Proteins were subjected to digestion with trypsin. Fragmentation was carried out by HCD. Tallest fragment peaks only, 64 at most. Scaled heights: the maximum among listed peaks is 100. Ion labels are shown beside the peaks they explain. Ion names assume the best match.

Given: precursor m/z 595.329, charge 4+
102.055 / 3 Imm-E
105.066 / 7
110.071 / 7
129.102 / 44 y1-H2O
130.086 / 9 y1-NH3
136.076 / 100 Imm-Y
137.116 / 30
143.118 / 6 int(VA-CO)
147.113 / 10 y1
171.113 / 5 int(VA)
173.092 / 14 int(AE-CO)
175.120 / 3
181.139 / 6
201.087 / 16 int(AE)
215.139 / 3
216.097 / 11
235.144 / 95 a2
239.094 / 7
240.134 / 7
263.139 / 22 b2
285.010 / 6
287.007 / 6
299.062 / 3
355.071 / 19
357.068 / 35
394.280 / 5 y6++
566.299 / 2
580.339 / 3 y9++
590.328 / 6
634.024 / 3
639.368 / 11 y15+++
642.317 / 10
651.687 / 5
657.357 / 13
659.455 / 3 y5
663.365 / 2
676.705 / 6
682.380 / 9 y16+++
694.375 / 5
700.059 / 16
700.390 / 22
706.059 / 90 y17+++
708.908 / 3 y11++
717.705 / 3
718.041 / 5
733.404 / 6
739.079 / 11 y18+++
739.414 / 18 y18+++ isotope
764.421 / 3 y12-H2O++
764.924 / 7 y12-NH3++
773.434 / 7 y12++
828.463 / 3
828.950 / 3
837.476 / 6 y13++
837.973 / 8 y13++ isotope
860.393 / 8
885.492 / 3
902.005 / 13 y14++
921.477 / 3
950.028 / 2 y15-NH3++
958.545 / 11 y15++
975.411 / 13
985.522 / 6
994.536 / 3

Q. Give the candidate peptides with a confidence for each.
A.
  YVAEIEKEKEENEKKKQKK (prob. 0.99)

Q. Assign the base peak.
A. m/z 136.076, ion Imm-Y, the immonium ion of tyrosine.

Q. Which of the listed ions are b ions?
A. b2.